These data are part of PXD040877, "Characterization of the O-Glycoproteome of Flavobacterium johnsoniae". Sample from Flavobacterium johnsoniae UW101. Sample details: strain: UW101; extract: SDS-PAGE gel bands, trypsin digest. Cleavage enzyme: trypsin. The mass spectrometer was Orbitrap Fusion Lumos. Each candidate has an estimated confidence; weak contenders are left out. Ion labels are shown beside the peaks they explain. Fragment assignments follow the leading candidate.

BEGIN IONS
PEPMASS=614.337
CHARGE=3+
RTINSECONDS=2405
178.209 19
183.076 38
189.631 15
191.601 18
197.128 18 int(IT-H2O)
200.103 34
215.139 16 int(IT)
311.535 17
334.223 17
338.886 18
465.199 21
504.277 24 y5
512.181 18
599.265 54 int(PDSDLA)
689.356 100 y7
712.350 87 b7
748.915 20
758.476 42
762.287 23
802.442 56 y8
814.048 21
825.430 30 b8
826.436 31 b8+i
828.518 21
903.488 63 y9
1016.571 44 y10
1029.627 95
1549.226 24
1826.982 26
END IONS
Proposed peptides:
  LPDSDLAIITIGQGKDGK, 90%
Mods: none
Calculated monoisotopic mass: 1839.9942 Da
Share of listed intensity explained: 52%
Backbone bonds with an ion: 6 of 17
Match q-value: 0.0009
Precursor neutral mass: 1839.989 Da